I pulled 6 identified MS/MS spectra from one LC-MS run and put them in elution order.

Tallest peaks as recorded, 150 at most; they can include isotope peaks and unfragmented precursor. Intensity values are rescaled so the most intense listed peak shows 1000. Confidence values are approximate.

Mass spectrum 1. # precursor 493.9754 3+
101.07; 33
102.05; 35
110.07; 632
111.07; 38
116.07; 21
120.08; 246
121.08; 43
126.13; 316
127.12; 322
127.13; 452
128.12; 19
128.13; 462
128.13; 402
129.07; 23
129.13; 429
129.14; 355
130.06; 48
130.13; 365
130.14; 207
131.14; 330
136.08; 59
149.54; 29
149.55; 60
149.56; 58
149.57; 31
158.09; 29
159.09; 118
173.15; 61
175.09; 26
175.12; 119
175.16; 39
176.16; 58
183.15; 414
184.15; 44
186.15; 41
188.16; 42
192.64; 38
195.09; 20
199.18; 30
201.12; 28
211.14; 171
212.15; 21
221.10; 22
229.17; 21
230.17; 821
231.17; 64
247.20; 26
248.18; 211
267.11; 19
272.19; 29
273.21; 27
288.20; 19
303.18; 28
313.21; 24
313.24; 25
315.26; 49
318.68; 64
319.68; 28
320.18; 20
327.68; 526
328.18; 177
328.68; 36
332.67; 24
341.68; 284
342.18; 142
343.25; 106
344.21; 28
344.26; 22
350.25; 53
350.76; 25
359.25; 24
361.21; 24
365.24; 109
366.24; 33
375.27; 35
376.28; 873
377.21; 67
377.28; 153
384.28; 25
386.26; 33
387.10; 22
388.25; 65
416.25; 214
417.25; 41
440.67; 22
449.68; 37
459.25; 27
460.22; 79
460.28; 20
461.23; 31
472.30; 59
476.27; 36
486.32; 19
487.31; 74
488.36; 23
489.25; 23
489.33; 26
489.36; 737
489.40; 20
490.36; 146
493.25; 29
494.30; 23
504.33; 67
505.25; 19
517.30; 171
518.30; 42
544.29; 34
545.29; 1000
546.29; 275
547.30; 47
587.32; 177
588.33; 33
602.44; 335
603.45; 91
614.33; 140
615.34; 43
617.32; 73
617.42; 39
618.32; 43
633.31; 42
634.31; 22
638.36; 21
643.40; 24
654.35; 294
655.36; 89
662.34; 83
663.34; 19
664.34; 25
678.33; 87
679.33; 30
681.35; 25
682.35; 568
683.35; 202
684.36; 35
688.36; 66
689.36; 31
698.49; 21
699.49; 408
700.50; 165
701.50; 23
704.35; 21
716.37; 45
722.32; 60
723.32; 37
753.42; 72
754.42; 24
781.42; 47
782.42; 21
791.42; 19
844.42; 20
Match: (+229.16)-WEHVPLIK(+229.16) (99%)
Molecular formula: C66[13C]8H116N14[15N]2O15 | Intensity explained: 72% | Order taken from the database: none
Peak identities:
ion	m/z
y1+	376.28
y2+	489.36
y3+	602.44
y4+	699.49
y4++	350.25
b1+	416.25
b2+	545.29
b3+	682.35
b3++	341.68
b4+	781.42
y1-NH3+	359.25
b3-H2O+	664.34
b3-H2O++	332.67
a1+	388.25
a2+	517.30
a3+	654.35
a4+	753.42
int(PL-CO)	183.15
int(PL)	211.14
int(EH)	267.11
imm E	102.05
imm H	110.07
imm W	159.09
cleaved tag	230.17
reporter	126.13
reporter	127.12
reporter	127.13
reporter	128.12
reporter	128.13
reporter	128.13
reporter	129.13
reporter	129.14
reporter	130.13
reporter	130.14
reporter	131.14
imm H isotope	111.07
int(PL-CO) isotope	184.15
int(PL) isotope	212.15
cleaved tag isotope	231.17
b3++ isotope	342.18
y4++ isotope	350.76
y1+ isotope	377.28
b1+ isotope	417.25
y2+ isotope	490.36
a2+ isotope	518.30
b2+ isotope	546.29
b2+ 2nd isotope	547.30
y3+ isotope	603.45
a3+ isotope	655.36
b3+ isotope	683.35
b3+ 2nd isotope	684.36
y4+ isotope	700.50
y4+ 2nd isotope	701.50
a4+ isotope	754.42
b4+ isotope	782.42

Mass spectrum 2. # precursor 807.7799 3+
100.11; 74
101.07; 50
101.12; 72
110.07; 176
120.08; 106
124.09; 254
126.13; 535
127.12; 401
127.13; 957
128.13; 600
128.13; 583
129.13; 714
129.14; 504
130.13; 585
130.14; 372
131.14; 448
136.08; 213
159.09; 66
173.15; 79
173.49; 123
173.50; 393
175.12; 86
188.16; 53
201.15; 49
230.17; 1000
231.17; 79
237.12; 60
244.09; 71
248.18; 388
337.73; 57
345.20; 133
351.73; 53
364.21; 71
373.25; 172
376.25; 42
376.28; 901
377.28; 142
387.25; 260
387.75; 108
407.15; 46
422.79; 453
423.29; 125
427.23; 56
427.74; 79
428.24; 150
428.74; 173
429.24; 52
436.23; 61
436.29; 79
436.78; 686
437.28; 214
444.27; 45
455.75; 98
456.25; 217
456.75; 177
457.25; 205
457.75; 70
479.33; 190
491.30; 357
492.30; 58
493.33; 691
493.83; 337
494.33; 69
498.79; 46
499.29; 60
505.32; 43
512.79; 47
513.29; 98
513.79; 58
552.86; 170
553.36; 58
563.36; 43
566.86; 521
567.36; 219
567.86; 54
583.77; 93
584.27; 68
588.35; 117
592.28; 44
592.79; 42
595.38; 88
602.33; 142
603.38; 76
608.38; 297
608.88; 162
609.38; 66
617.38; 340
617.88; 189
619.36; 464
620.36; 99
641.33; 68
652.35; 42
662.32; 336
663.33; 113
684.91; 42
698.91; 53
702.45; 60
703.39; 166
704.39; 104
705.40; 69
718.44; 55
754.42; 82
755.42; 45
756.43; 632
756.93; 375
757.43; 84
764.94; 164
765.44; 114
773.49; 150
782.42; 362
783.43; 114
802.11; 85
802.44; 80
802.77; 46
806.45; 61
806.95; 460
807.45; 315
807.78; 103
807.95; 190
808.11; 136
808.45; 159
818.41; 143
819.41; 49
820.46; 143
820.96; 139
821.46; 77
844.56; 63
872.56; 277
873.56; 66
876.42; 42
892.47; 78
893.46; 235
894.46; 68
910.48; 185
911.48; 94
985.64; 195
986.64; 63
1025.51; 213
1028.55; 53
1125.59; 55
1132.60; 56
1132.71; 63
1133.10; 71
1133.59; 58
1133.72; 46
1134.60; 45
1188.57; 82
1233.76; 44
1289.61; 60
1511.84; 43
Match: (+229.16)-DK(+229.16)AVLFTYDQYQDK(+229.16) (99%)
Molecular formula: C103[13C]12H176N21[15N]3O32 | Intensity explained: 69% | Order taken from the database: none
Peak identities:
ion	m/z
y1+	376.28
y2+	491.30
y3+	619.36
y4+	782.42
y5+	910.48
y5++	455.75
y6+	1025.51
y7+	1188.57
y8+	1289.61
b1+	345.20
b2+	702.45
b2++	351.73
b3+	773.49
b3++	387.25
b4+	872.56
b4++	436.78
b5+	985.64
b5++	493.33
b6+	1132.71
b6++	566.86
b7+	1233.76
b7++	617.38
b8++	698.91
b9+	1511.84
b9++	756.43
b10++	820.46
y3-NH3+	602.33
y5-H2O+	892.47
y5-NH3+	893.46
b7-H2O++	608.38
a4+	844.56
precursor-NH3+++	802.11
precursor+++	807.78
int(DQ)	244.09
int(YDQ)	407.15
imm Q	101.07
imm F	120.08
imm Y	136.08
cleaved tag	230.17
reporter	126.13
reporter	127.12
reporter	127.13
reporter	128.13
reporter	128.13
reporter	129.13
reporter	129.14
reporter	130.13
reporter	130.14
reporter	131.14
cleaved tag isotope	231.17
y1+ isotope	377.28
b3++ isotope	387.75
b4++ isotope	437.28
y2+ isotope	492.30
b5++ isotope	493.83
b5++ 2nd isotope	494.33
b6++ isotope	567.36
b6++ 2nd isotope	567.86
b7-H2O++ isotope	608.88
b7-H2O++ 2nd isotope	609.38
b7++ isotope	617.88
y3+ isotope	620.36
b9++ isotope	756.93
b9++ 2nd isotope	757.43
y4+ isotope	783.43
precursor-NH3+++ isotope	802.44
precursor-NH3+++ 2nd isotope	802.77
precursor+++ isotope	808.11
precursor+++ 2nd isotope	808.45
b10++ isotope	820.96
b10++ 2nd isotope	821.46
b4+ isotope	873.56
y5-NH3+ isotope	894.46
y5+ isotope	911.48
b5+ isotope	986.64
b6+ isotope	1133.72

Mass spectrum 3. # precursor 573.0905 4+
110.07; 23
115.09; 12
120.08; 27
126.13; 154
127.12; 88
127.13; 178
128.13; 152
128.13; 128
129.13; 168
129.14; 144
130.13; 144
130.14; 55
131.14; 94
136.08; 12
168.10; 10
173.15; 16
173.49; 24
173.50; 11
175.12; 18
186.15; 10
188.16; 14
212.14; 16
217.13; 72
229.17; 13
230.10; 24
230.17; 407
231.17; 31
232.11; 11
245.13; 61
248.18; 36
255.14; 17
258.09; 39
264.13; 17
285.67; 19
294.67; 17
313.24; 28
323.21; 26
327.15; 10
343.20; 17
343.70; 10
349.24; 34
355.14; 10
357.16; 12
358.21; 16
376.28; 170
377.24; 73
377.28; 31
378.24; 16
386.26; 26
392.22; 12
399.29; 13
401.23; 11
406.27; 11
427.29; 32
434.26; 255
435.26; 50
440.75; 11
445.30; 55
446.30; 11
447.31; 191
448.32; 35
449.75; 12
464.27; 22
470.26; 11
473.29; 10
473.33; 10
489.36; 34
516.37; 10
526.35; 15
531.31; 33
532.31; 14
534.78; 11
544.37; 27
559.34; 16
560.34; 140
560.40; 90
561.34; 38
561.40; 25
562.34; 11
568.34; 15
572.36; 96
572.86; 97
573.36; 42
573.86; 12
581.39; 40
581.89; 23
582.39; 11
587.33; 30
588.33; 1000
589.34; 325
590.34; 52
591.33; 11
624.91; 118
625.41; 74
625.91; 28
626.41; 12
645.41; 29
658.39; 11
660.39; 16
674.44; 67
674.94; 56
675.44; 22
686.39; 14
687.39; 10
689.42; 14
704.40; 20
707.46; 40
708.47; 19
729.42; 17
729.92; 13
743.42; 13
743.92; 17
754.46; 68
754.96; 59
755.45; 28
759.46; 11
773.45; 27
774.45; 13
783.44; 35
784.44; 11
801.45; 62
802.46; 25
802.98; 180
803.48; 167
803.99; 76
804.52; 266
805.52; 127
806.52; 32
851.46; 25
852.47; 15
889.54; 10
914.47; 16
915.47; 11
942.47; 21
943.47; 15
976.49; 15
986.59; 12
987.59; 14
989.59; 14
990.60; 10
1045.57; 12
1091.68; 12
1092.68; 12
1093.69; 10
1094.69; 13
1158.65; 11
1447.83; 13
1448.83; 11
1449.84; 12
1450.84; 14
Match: (+229.16)-FGPGPPC(+57.02)VSK(+229.16)PFIAK(+229.16) (99%)
Molecular formula: C100[13C]12H176N21[15N]3O24S | Intensity explained: 83% | Order taken from the database: none
Peak identities:
ion	m/z
y1+	376.28
y2+	447.31
y3+	560.40
y4+	707.46
y5+	804.52
y6++	581.39
y7++	624.91
y8++	674.44
y9++	754.46
y10++	802.98
b1+	377.24
b2+	434.26
b3+	531.31
b4+	588.33
b7+	942.47
b10++	743.42
b11-NH3++	783.44
a1+	349.24
a2+	406.27
a4+	560.34
a7+	914.47
int(PF-CO)	217.13
int(PC(+57.02)-CO)	230.10
int(PF)	245.13
int(PC(+57.02))	258.09
int(PPC(+57.02))	355.14
int(PC(+57.02)V)	357.16
int(PFI)	358.21
int(SK(+229.16)-H2O)	427.29
int(SK(+229.16))	445.30
int(VSK(+229.16)-H2O)	526.35
int(VSK(+229.16))	544.37
int(SK(+229.16)PF)	689.42
int(C(+57.02)VSK(+229.16))	704.40
int(PC(+57.02)VSK(+229.16))	801.45
imm F	120.08
cleaved tag	230.17
reporter	126.13
reporter	127.12
reporter	127.13
reporter	128.13
reporter	128.13
reporter	129.13
reporter	129.14
reporter	130.13
reporter	130.14
reporter	131.14
cleaved tag isotope	231.17
y1+ isotope	377.28
b1+ isotope	378.24
b2+ isotope	435.26
int(SK(+229.16)) isotope	446.30
y2+ isotope	448.32
b3+ isotope	532.31
a4+ isotope	561.34
y3+ isotope	561.40
a4+ 2nd isotope	562.34
y6++ isotope	581.89
y6++ 2nd isotope	582.39
b4+ isotope	589.34
b4+ 2nd isotope	590.34
y7++ isotope	625.41
y7++ 2nd isotope	625.91
y7++ 3rd isotope	626.41
y8++ isotope	674.94
y8++ 2nd isotope	675.44
y4+ isotope	708.47
b10++ isotope	743.92
y9++ isotope	754.96
y9++ 2nd isotope	755.45
int(PC(+57.02)VSK(+229.16)) isotope	802.46
y10++ isotope	803.48
y10++ 2nd isotope	803.99
y5+ isotope	805.52
y5+ 2nd isotope	806.52
a7+ isotope	915.47
b7+ isotope	943.47

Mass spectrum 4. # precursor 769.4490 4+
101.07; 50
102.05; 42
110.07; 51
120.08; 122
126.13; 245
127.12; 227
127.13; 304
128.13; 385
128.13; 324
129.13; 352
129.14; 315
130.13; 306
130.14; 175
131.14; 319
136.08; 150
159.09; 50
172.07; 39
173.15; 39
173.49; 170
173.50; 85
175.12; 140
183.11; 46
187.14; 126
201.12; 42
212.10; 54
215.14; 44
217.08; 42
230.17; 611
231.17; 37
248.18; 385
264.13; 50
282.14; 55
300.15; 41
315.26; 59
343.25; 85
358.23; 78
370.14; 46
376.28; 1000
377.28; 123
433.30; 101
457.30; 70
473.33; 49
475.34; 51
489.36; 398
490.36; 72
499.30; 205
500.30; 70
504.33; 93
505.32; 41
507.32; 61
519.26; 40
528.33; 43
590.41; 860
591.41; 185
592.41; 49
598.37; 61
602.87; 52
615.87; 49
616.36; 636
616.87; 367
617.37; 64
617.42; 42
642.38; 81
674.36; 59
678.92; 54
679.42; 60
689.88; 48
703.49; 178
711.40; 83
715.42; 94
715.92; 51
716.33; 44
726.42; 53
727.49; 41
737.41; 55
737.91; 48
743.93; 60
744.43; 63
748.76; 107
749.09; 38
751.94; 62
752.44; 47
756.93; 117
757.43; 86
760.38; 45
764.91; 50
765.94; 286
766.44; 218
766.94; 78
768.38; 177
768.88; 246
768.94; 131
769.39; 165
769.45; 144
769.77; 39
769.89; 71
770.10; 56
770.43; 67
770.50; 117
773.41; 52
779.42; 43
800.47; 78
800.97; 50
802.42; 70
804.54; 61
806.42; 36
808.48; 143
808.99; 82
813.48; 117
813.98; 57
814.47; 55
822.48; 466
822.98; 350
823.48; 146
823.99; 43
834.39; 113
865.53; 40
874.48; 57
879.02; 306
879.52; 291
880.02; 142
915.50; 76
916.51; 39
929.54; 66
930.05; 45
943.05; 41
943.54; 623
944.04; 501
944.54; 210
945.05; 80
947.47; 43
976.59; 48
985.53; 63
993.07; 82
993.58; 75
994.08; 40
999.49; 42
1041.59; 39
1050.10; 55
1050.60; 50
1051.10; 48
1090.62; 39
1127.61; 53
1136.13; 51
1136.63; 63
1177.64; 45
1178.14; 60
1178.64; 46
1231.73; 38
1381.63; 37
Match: (+229.16)-QVANMTK(+229.16)PTTIIEVNGDTITIK(+229.16) (99%)
Molecular formula: C127[13C]12H239N30[15N]3O41S | Intensity explained: 70% | Order taken from the database: T6-K7, P8-T9, G16-D17
Peak identities:
ion	m/z
y1+	376.28
y2+	489.36
y3+	590.41
y4+	703.49
y5+	804.54
y7+	976.59
y8+	1090.62
b1+	358.23
b2+	457.30
b3+	528.33
b4+	642.38
b5+	773.41
b7+	1231.73
b7++	616.36
b9++	715.42
b10++	765.94
b11++	822.48
b12++	879.02
b13++	943.54
b14++	993.07
b15++	1050.10
b17++	1136.13
b10-H2O++	756.93
b11-H2O++	813.48
b15-NH3++	1041.59
b17-NH3++	1127.61
b18-H2O++	1177.64
precursor++++	769.45
int(NG)	172.07
int(TI-CO)	187.14
int(TI)	215.14
int(DT)	217.08
int(PTT-H2O)	282.14
int(PTT)	300.15
imm Q	101.07
imm E	102.05
cleaved tag	230.17
reporter	126.13
reporter	127.12
reporter	127.13
reporter	128.13
reporter	128.13
reporter	129.13
reporter	129.14
reporter	130.13
reporter	130.14
reporter	131.14
cleaved tag isotope	231.17
y1+ isotope	377.28
y2+ isotope	490.36
y3+ isotope	591.41
y3+ 2nd isotope	592.41
b7++ isotope	616.87
b7++ 2nd isotope	617.37
b9++ isotope	715.92
b10-H2O++ isotope	757.43
b10++ isotope	766.44
b10++ 2nd isotope	766.94
b11-H2O++ isotope	813.98
b11++ isotope	822.98
b11++ 2nd isotope	823.48
b11++ 3rd isotope	823.99
b12++ isotope	879.52
b12++ 2nd isotope	880.02
b13++ isotope	944.04
b13++ 2nd isotope	944.54
b13++ 3rd isotope	945.05
b14++ isotope	993.58
b14++ 2nd isotope	994.08
b15++ isotope	1050.60
b15++ 2nd isotope	1051.10
b17++ isotope	1136.63
b18-H2O++ isotope	1178.14
b18-H2O++ 2nd isotope	1178.64

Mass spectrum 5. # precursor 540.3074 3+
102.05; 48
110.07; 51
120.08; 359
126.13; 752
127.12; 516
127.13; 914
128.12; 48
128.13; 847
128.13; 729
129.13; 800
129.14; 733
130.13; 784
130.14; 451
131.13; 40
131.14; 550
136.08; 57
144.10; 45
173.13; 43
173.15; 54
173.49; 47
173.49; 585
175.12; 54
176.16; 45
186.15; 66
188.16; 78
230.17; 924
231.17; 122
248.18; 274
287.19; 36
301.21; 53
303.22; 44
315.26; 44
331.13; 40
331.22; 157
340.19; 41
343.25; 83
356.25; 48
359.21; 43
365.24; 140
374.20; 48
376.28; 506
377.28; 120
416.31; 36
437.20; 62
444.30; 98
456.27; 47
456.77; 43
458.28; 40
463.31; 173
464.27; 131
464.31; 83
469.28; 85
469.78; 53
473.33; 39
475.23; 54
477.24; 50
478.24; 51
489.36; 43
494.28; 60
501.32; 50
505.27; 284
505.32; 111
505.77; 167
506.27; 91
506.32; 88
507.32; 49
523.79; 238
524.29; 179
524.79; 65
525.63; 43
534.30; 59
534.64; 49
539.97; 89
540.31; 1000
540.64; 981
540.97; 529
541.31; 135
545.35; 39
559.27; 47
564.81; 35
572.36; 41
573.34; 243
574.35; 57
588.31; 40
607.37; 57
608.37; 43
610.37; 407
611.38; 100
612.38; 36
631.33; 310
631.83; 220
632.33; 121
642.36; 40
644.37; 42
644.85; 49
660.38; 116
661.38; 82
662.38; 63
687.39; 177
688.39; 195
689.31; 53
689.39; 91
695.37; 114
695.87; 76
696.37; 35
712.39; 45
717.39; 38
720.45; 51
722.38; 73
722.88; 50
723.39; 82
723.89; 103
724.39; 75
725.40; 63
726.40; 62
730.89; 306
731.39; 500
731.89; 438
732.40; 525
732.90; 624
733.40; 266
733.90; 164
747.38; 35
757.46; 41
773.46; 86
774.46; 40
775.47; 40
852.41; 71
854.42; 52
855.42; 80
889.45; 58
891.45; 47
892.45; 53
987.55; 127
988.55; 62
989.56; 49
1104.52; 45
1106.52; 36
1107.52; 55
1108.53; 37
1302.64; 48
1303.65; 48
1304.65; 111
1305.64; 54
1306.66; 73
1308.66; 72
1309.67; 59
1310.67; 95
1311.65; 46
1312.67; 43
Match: (+229.16)-TVASATTANEIRR (90%)
Molecular formula: C64[13C]4H120N21[15N]O23 | Intensity explained: 48% | Order taken from the database: V2-A3, S4-A8, I11-R12
Peak identities:
ion	m/z
y1+	175.12
y3+	444.30
y4+	573.34
y5+	687.39
y12++	644.85
b1+	331.22
b3+	501.32
a1+	303.22
a3+	473.33
precursor-H2O+++	534.30
precursor+++	540.31
imm E	102.05
cleaved tag	230.17
reporter	126.13
reporter	127.12
reporter	127.13
reporter	128.12
reporter	128.13
reporter	128.13
reporter	129.13
reporter	129.14
reporter	130.13
reporter	130.14
reporter	131.13
reporter	131.14
cleaved tag isotope	231.17
precursor-H2O+++ isotope	534.64
precursor+++ isotope	540.64
precursor+++ 2nd isotope	540.97
precursor+++ 3rd isotope	541.31
y4+ isotope	574.35

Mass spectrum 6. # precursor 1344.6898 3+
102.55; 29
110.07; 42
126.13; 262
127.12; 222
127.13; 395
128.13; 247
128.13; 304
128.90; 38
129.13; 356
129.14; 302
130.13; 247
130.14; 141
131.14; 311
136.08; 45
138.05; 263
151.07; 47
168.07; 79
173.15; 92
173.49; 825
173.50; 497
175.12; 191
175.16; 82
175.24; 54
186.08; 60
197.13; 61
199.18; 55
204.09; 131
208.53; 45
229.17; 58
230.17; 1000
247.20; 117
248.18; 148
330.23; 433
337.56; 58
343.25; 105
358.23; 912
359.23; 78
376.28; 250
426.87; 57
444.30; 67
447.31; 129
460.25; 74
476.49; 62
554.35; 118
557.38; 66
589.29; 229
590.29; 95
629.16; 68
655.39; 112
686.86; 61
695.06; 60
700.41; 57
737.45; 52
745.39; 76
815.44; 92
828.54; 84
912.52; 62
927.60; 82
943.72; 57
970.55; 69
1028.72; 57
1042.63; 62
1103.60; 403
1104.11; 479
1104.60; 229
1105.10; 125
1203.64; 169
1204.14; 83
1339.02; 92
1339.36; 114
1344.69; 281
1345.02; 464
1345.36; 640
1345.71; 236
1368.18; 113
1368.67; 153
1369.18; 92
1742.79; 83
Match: (+229.16)-QPVTVSELVDSGILRPSTVNELESGQISYDEVGER (90%)
Molecular formula: C170[13C]4H284N45[15N]O63 | Intensity explained: 57% | Order taken from the database: P2-V3, V5-E7, L8-D10, S11-R15, P16-D30, V32-E34
Peak identities:
ion	m/z
y1+	175.12
y4+	460.25
y5+	589.29
y25++	1368.18
b1+	358.23
b3+	554.35
b4+	655.39
b7+	970.55
b15++	912.52
a1+	330.23
precursor-NH3+++	1339.02
precursor+++	1344.69
imm Y	136.08
cleaved tag	230.17
reporter	126.13
reporter	127.12
reporter	127.13
reporter	128.13
reporter	128.13
reporter	129.13
reporter	129.14
reporter	130.13
reporter	130.14
reporter	131.14
b1+ isotope	359.23
y5+ isotope	590.29
precursor-NH3+++ isotope	1339.36
precursor+++ isotope	1345.02
precursor+++ 2nd isotope	1345.36
y25++ isotope	1368.67
y25++ 2nd isotope	1369.18

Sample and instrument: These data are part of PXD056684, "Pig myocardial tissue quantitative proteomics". The origin of the sample is Sus scrofa domesticus. Digestion protease: trypsin. How were the spectra acquired? On Orbitrap Fusion, using HCD.